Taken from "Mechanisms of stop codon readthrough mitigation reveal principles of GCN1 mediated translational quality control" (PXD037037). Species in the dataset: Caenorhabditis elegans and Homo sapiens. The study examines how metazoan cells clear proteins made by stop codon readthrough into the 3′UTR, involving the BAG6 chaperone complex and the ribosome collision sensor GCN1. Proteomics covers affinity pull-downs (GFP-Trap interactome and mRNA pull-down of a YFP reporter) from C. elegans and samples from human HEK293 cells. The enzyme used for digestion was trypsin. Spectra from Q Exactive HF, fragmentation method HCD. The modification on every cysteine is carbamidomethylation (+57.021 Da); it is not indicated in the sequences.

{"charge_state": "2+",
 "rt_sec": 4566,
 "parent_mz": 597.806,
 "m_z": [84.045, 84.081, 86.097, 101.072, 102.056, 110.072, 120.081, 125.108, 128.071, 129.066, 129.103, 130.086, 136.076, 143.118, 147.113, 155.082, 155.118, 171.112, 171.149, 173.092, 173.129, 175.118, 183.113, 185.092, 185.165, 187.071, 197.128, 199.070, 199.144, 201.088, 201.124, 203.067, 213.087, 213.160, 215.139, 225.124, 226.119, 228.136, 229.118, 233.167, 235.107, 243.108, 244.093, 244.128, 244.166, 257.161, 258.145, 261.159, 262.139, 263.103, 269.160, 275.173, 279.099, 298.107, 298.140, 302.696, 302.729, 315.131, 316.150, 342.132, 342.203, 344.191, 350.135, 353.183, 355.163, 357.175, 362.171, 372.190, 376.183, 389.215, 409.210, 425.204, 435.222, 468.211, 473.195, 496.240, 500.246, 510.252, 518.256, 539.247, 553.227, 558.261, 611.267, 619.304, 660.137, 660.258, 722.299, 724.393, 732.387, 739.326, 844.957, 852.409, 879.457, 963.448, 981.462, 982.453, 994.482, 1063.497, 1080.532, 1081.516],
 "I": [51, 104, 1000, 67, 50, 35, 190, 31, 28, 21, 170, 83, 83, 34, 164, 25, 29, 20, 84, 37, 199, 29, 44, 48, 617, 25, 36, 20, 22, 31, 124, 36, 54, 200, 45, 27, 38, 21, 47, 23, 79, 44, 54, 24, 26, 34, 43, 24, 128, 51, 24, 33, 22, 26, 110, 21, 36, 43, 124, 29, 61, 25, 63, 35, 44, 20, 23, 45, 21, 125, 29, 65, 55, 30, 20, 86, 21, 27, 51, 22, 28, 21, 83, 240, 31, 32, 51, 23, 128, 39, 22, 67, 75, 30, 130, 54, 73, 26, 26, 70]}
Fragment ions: y(1) +K 147.113 | y(2) +Q 275.173 | y(3) +N 389.215 | y(4) +E 518.256 | y(5) +T 619.304 | y(6) +L 732.387 | y(7) +F 879.457 | y(8) +D 994.482 | y(9) +S 1081.516 | b(2) +LS 201.124 | b(3) +D 316.150 | y(1)-H2O 129.103 | y(1)-NH3 130.086 | y(2)-H2O 257.161 | y(2)-NH3 258.145 | y(3)-NH3 372.190 | y(4)-H2O 500.246 | y(9)-H2O 1063.497 | b(2)-H2O 183.113 | b(3)-H2O 298.140 | a(2) 173.129 | internal LT-H2O 197.128 | internal SD 203.067 | internal LT 215.139 | internal FL-CO 233.167 | internal DF-CO 235.107 | internal NQ 243.108 | internal EN 244.093 | internal FL 261.159 | internal DF 263.103 | internal SDF 350.135 | immonium E-H2O 84.045 | immonium K-NH3 84.081 | immonium L/I 86.097 | immonium Q 101.072 | immonium E 102.056 | immonium F 120.081
Candidate: LSDFLTENQK, secure, 99%
Taxon: Caenorhabditis elegans
Observed mass: 1193.597 Da
Order not shown by the fragments: none